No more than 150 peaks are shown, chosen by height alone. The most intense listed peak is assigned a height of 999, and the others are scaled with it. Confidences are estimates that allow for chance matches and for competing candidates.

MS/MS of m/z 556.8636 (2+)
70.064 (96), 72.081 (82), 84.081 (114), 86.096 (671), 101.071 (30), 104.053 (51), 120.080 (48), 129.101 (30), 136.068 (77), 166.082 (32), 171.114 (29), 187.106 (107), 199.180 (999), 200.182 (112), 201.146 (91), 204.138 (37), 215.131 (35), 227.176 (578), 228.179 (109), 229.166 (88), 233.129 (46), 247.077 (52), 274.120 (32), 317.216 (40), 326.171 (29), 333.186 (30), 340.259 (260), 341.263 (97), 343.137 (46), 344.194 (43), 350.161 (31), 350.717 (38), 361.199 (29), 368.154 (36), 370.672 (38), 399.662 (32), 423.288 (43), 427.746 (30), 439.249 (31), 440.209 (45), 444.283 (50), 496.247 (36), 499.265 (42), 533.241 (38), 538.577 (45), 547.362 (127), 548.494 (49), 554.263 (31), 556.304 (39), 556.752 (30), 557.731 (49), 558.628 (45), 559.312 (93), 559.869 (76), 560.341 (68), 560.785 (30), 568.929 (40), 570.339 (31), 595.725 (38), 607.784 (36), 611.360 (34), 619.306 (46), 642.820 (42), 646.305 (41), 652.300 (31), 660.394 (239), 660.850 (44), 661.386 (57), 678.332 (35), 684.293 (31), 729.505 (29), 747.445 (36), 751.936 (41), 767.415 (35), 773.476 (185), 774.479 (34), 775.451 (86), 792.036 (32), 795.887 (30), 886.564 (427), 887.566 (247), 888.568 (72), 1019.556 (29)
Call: LILLLETLGK - 50% or LLLLIETLGK - 50%
Observed mass: 1111.713 Da
Assignments for the leading candidate:
- a2, 199.180
- Imm-L/I, 86.096
- b2, 227.176
- y8, 886.564
- b3, 340.259
- y8 isotope, 887.566
- y6, 660.394
- y7, 773.476
- Imm-K-NH3, 84.081
- a2 isotope, 200.182
- b2 isotope, 228.179
- y2-NH3, 187.106
- b3 isotope, 341.263
- y8 2nd isotope, 888.568
- y3, 317.216
- y2, 204.138
- y7 isotope, 774.479
- y1-H2O, 129.101
- int LG, 171.114

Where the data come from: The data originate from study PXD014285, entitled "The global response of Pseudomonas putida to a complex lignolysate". Species of origin: Pseudomonas putida KT2440. Pseudomonas putida KT2440 was grown on a lignin-derived liquor from sorghum biomass (BCD liquor) and on a model aromatic compound to compare global protein responses. Proteomics of cell pellets was compared across culture conditions and growth times. Sample conditions: strain: KT2440; material: cell pellet; time: 10 hours. Proteolysis was carried out with trypsin. MS/MS acquired on 6550 iFunnel Q-TOF LC/MS.